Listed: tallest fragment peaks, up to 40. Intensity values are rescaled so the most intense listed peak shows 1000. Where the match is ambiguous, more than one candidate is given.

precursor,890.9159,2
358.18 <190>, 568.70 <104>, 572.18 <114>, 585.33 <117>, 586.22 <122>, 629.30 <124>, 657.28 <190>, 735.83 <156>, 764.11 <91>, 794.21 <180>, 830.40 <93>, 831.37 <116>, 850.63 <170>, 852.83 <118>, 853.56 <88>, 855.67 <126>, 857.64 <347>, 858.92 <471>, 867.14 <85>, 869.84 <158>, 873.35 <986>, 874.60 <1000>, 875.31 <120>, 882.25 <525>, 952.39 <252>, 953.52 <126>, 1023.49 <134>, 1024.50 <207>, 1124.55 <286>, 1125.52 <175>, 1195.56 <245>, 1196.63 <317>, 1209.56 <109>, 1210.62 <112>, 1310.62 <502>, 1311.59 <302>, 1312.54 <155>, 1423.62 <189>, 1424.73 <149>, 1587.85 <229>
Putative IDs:
#1 GHYLN(deam)ATAGTTEEM(ox)LR [high, 85%]
#2 anything else [very low, 15%]
Theoretical neutral mass: 1779.8098 Da
Error: +4.2 ppm
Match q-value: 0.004
Precursor neutral mass: 1779.817 Da
Stretches of unproven order: G1-Y3, G9-R16
Fragment annotation:
mz,ion
882.25,parent-H2O++
1310.62,y(12)
1311.59,y(12) isotope
1124.55,y(10)
952.39,y(8)
1195.56,y(11)
358.18,b(3)
657.28,b(6)
1423.62,y(13)
794.21,y(14)++ or y(6)
1125.52,y(10) isotope
1424.73,y(13) isotope
1023.49,y(9)
953.52,y(8) isotope
629.30,a(6)
586.22,b(5)
853.56,y(15)-H2O++

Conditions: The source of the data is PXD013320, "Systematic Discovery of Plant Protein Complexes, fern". The sample under study is from Ceratopteris richardii. The sample: run type: fraction series; material: frond extract; extract: native extract, size exclusion chromatography. Protein cleavage by trypsin. Acquisition was done on Orbitrap Fusion. Low-resolution MS/MS; allow 0.5 m/z on fragment masses.